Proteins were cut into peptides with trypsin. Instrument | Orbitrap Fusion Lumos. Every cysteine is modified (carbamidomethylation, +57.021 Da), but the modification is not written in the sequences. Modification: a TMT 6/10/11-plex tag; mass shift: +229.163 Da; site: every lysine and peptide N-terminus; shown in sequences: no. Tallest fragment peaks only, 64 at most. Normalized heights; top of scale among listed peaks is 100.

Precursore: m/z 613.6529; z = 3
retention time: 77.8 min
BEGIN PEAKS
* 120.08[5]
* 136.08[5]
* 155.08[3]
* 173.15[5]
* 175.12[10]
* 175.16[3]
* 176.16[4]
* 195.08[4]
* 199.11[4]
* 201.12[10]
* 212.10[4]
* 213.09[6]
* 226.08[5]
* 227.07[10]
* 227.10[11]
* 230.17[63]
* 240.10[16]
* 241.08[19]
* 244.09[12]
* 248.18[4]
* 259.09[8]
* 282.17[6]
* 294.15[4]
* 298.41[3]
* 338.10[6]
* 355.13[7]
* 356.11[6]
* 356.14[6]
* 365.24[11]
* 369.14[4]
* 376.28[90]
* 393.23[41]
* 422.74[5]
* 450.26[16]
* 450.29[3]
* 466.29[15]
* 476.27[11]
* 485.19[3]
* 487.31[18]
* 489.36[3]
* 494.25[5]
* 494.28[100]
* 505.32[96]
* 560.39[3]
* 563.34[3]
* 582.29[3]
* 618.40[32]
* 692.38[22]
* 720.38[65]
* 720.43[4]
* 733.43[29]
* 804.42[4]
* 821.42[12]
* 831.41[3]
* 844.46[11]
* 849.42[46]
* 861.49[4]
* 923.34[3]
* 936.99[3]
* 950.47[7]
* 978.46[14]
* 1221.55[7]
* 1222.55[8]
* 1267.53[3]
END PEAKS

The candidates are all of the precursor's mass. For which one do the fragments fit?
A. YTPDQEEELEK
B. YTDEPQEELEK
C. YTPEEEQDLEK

Option C: YTPEEEQDLEK. Tally of matched b and y ions: 6 for A, 6 for B and 11 for C.

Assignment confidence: confident
Peak assignments: imm(Y) (136.08) | int. TP (199.11) | int. PE (227.10) | whole tag (230.17) | int. EE-H2O (241.08) | int. QD (244.09) | int. EE (259.09) | int. PEE (356.14) | a1 (365.24) | y1 (376.28) | b1 (393.23) | a2 (466.29) | b2-H2O (476.27) | int. PEEE (485.19) | y2-H2O (487.31) | b2 (494.28) | y2 (505.32) | a3 (563.34) | y3 (618.40) | a4 (692.38) | b4 (720.38) | y4 (733.43) | a5 (821.42) | b5-H2O (831.41) | y5-NH3 (844.46) | b5 (849.42) | y5 (861.49) | a6 (950.47) | b6 (978.46) | b8 (1221.55) | b8 iso1 (1222.55)